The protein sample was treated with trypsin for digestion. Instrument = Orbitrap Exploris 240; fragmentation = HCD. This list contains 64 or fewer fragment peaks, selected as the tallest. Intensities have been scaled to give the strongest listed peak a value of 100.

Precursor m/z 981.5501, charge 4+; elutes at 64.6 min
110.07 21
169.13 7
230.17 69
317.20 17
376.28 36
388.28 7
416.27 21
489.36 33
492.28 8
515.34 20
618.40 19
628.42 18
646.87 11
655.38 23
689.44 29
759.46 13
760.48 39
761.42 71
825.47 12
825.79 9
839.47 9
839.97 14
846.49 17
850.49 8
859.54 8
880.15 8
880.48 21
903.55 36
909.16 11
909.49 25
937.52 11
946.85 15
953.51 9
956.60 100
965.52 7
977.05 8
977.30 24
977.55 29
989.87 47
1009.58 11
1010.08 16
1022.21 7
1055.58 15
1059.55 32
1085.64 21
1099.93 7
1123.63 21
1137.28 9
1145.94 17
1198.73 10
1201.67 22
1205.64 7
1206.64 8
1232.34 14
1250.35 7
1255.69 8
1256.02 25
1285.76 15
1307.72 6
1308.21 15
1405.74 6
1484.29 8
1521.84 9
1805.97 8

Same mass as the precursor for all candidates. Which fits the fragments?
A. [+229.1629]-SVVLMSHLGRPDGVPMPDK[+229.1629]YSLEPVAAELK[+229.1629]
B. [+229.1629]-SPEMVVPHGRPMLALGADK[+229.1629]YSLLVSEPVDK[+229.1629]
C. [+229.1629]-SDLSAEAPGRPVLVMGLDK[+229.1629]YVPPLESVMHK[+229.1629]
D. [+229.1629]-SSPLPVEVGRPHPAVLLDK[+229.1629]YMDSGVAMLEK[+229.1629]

Candidate A.

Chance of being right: 0.99
Fragment annotation:
110.07 imm H
230.17 tag ion
317.20 b1
376.28 y1
388.28 a2
416.27 b2
489.36 y2
492.28 b7++
515.34 b3
618.40 y3
628.42 b4
646.87 b10-NH3++
655.38 b10++
689.44 y4
759.46 b5
760.48 y5
761.42 b12++
825.79 b19+++
839.47 b14++
839.97 b14++ 13C
846.49 b6
859.54 y6
880.15 b20+++
880.48 b20+++ 13C
903.55 y12++
909.16 b21+++
909.49 b21+++ 13C
946.85 b22+++
953.51 b16++
956.60 y7
977.05 parent-H2O++++
977.30 parent-NH3++++
977.55 parent-NH3++++ 13C
989.87 b23+++
1009.58 y14++
1010.08 y14++ 13C
1022.21 b24+++
1055.58 y25+++
1059.55 b18++
1085.64 y8
1123.63 y16++
1198.73 y9
1201.67 y18++
1285.76 y10
1307.72 y20++
1308.21 y20++ 13C
1484.29 b23++
1521.84 b12